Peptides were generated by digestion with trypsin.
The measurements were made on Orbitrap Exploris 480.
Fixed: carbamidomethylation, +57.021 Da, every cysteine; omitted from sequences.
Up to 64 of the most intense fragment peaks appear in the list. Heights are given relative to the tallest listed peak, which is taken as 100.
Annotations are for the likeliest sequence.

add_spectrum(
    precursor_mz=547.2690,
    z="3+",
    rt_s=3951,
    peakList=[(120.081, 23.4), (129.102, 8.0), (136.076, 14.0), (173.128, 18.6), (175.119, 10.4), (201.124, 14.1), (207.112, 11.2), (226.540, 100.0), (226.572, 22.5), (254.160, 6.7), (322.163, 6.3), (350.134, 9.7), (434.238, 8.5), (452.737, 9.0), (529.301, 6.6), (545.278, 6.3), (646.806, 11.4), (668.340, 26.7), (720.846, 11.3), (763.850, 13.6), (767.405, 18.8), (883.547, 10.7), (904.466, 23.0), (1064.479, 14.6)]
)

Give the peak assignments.
175.12,y1 +R
434.24,y4 +SAT
668.34,y6 +YA
767.41,y7 +V
904.47,y8 +H
452.74,y8 2+
646.81,y11 2+ +DLC
763.85,y13 2+ +SF
201.12,b2 +LS
173.13,a2
350.13,internal SFD
120.08,F immonium
136.08,Y immonium

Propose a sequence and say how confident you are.
LSFDLCHVYASATR
How sure: 99%

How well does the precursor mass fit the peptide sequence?
m/z (calc) = 547.2681; error = +1.7 ppm.